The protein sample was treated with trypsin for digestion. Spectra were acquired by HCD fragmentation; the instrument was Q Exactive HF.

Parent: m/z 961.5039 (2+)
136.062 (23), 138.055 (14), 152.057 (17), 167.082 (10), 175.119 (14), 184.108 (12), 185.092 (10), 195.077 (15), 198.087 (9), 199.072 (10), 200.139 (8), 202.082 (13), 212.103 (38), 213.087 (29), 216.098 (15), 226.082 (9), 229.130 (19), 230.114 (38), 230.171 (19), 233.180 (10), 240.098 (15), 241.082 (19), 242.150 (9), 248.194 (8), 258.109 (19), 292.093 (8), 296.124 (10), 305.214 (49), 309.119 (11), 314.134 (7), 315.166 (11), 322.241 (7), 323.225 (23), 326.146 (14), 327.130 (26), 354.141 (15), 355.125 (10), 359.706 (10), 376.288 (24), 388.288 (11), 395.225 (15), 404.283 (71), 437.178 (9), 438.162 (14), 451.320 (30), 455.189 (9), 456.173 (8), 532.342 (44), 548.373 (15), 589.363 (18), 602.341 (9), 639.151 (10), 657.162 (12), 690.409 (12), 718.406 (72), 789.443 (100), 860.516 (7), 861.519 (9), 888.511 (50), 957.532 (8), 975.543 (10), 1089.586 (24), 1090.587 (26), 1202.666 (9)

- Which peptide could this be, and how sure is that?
  [TMTpro]-VQGEAVSNIQENTQT
Probability correct: 90%

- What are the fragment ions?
  y2-18 230.114 | internal GEA-18 240.098 | internal GEA 258.109 | tag ion 305.214 | internal SNI 315.166 | a1 376.288 | b1 404.283 | b2 532.342 | b3 589.363 | a4 690.409 | b4 718.406 | b5 789.443 | a6 860.516 | b6 888.511 | b7-18 957.532 | b7 975.543 | b8 1089.586 | b8 iso1 1090.587 | b9 1202.666

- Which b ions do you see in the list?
  b1, b2, b3, b4, b5, b6, b7, b8 and b9.

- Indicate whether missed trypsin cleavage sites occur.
  No missed cleavages.

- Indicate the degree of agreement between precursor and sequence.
  With a calculated m/z of 961.4929, the error comes to +11.4 ppm.